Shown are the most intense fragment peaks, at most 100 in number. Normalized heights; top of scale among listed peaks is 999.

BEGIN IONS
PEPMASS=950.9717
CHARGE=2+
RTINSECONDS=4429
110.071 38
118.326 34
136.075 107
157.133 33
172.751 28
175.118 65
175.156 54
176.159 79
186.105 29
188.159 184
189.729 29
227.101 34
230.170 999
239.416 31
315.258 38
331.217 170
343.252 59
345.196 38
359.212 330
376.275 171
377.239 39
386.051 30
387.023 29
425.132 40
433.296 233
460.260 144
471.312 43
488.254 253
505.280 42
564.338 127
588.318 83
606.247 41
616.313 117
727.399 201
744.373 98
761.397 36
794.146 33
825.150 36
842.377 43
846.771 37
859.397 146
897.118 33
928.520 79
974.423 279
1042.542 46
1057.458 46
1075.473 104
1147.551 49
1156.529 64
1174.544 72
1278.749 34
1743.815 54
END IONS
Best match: (+229.16)-EEQQDDTVYMGK(+229.16), probability 0.99
Calculated mass: 1899.9290 Da
Error: -0.1 ppm
Intensity explained: 73%
Bond coverage: 11 of 11
From protein: Dynactin subunit 1 (DCTN1, Q14203)
Protein's organism: Homo sapiens
Observed mass: 1899.929 Da
Peak labels: [(136.075, "Y immonium"), (230.170, "tag ion"), (331.217, "a1"), (359.212, "b1"), (376.275, "y1"), (433.296, "y2"), (460.260, "a2"), (488.254, "b2"), (564.338, "y3"), (588.318, "a3"), (616.313, "b3"), (727.399, "y4"), (744.373, "b4"), (842.377, "b5-NH3"), (859.397, "b5"), (974.423, "b6"), (1042.542, "y7"), (1057.458, "b7-H2O"), (1075.473, "b7"), (1156.529, "b8-H2O"), (1174.544, "b8")]

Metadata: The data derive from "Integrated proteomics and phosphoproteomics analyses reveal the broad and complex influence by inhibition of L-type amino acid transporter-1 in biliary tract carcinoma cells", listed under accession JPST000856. The biological source of the sample is Homo sapiens. Sample details: strain: KKU-213; material: biliary tract cancer cells; extract: whole proteome. The proteins had been digested by trypsin. For these measurements the instrument was Q Exactive.